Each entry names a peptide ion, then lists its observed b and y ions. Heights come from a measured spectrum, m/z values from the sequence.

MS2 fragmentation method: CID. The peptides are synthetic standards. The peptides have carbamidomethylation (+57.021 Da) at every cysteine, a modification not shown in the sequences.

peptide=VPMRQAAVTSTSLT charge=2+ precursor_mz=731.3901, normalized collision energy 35
(233.15 1) [y2] / (320.18 2) [y3] / (328.17 1) [b3] / (377.71 1) [b7 2+] / (421.23 4) [y4]
(427.24 1) [b8 2+] / (477.76 2) [b9 2+] / (484.27 3) [b4] / (508.26 9) [y5] / (521.28 3) [b10 2+]
(571.80 10) [b11 2+] / (609.31 42) [y6] / (612.33 13) [b5] / (615.32 16) [b12 2+] / (633.33 2) [y12 2+]
(671.86 66) [b13 2+] / (681.86 9) [y13 2+] / (683.37 18) [b6] / (708.38 14) [y7] / (754.40 32) [b7]
(779.41 4) [y8] / (850.45 2) [y9] / (853.47 100) [b8] / (954.52 34) [b9] / (978.51 1) [y10]
(1041.55 14) [b10] / (1134.61 2) [y11] / (1142.60 21) [b11] / (1229.63 10) [b12] / (1265.65 1) [y12]

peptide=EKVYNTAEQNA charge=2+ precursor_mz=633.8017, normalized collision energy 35
(204.10 5) [y2] / (258.14 4) [b2] / (332.16 5) [y3] / (357.21 9) [b3] / (461.20 11) [y4]
(468.23 4) [b8 2+] / (520.28 18) [b4] / (532.24 20) [y5] / (569.28 5) [y10 2+] / (589.28 100) [b10 2+]
(735.37 7) [b6] / (747.33 24) [y7] / (806.40 11) [b7] / (910.39 11) [y8] / (935.45 13) [b8]
(1009.46 11) [y9] / (1063.51 16) [b9]

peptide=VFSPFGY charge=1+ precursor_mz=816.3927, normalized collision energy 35
(386.17 5) [y3] / (483.22 100) [y4] / (570.26 50) [y5] / (578.30 8) [b5] / (635.32 25) [b6]
(717.32 2) [y6]

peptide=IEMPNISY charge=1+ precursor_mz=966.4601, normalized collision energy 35
(374.17 1) [b3] / (382.20 1) [y3] / (585.27 12) [b5] / (593.29 99) [y5] / (698.35 100) [b6]
(724.33 60) [y6] / (785.39 42) [b7]

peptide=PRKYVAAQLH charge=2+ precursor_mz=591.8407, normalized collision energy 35
(254.16 7) [b2] / (269.16 7) [y2] / (270.15 3) [y5 2+] / (322.70 2) [b5 2+] / (382.26 4) [b3]
(393.73 3) [b7 2+] / (397.22 5) [y3] / (457.76 11) [b8 2+] / (465.26 6) [y8 2+] / (468.26 6) [y4]
(514.31 49) [b9 2+] / (539.29 24) [y5] / (543.31 5) [y9 2+] / (545.32 5) [b4] / (638.36 2) [y6]
(644.39 11) [b5] / (715.42 12) [b6] / (786.46 15) [b7] / (801.43 6) [y7] / (914.52 27) [b8]
(929.52 11) [y8] / (1027.60 100) [b9] / (1085.62 2) [y9]

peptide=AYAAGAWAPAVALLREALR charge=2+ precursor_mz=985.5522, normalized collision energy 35
(306.14 9) [b3] / (359.24 30) [y3] / (434.20 13) [b5] / (488.28 22) [y4] / (505.24 22) [b6]
(556.35 4) [y10 2+] / (604.88 48) [y11 2+] / (640.40 35) [y12 2+] / (644.38 9) [y5] / (691.32 48) [b7]
(733.44 52) [y13 2+] / (741.91 4) [b15 2+] / (757.47 13) [y6] / (762.36 52) [b8] / (768.95 22) [y14 2+]
(797.46 35) [y15 2+] / (806.44 4) [b16 2+] / (832.98 57) [y16 2+] / (841.95 9) [b17 2+] / (868.50 30) [y17 2+]
(870.55 13) [y7] / (898.50 4) [b18 2+] / (930.45 4) [b10] / (941.59 26) [y8] / (1040.66 13) [y9]
(1100.55 4) [b12] / (1111.69 9) [y10] / (1208.75 100) [y11] / (1279.78 39) [y12] / (1465.86 22) [y13]
(1482.82 22) [b15] / (1593.92 9) [y15] / (1611.86 43) [b16] / (1682.90 9) [b17] / (1795.99 74) [b18]

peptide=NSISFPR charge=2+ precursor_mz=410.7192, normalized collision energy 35
(175.12 2) [y1] / (202.08 17) [b2] / (272.17 8) [y2] / (310.18 3) [y5 2+] / (315.17 48) [b3]
(353.70 5) [y6 2+] / (402.20 82) [b4] / (419.24 17) [y3] / (506.27 100) [y4] / (619.36 46) [y5]
(706.39 2) [y6]

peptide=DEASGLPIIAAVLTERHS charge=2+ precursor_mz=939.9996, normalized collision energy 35
(316.11 2) [b3] / (399.21 5) [y3] / (460.17 3) [b5] / (528.25 6) [y4] / (573.25 8) [b6]
(629.30 14) [y5] / (653.88 15) [y12 2+] / (670.30 2) [b7] / (710.42 5) [y13 2+] / (738.93 5) [y14 2+]
(742.38 24) [y6] / (782.45 10) [y15 2+] / (783.39 6) [b8] / (817.96 17) [y16 2+] / (818.95 4) [b16 2+]
(841.45 13) [y7] / (882.49 29) [y17 2+] / (887.48 23) [b17 2+] / (896.47 12) [b9] / (912.49 41) [y8]
(967.51 4) [b10] / (983.53 30) [y9] / (1038.55 3) [b11] / (1096.61 18) [y10] / (1137.61 5) [b12]
(1209.69 4) [y11] / (1250.70 2) [b13] / (1306.75 100) [y12] / (1419.83 2) [y13] / (1476.85 2) [y14]
(1563.89 1) [y15] / (1636.89 4) [b16]

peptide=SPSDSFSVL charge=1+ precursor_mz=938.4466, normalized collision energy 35
(387.15 20) [b4] / (474.18 7) [b5] / (552.30 6) [y5] / (621.25 24) [b6] / (667.33 1) [y6]
(708.28 22) [b7] / (754.36 12) [y7] / (807.35 100) [b8] / (851.41 2) [y8]